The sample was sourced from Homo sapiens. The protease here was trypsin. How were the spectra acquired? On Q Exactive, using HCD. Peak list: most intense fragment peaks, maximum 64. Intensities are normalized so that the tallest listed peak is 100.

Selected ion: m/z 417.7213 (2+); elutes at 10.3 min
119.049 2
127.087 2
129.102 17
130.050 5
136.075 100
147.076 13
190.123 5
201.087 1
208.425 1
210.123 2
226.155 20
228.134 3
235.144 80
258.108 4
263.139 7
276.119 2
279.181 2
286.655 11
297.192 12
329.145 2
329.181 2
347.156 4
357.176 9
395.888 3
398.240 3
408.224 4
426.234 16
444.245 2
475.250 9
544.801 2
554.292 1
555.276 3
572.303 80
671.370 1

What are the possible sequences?
YVPKAEQ
Reliability: 99%

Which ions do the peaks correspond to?
136.08 imm(Y), 235.14 a2, 572.30 y5, 226.16 PK internal, 426.23 PKAE internal, 147.08 y1, 297.19 PKA internal, 286.66 y5(2+), 475.25 y4, 263.14 b2, 130.05 y1-17, 347.16 y3, 258.11 y2-18, 555.28 y5-17, 276.12 y2, 329.18 KAE internal, 329.15 y3-18, 201.09 AE internal, 554.29 y5-18, 671.37 y6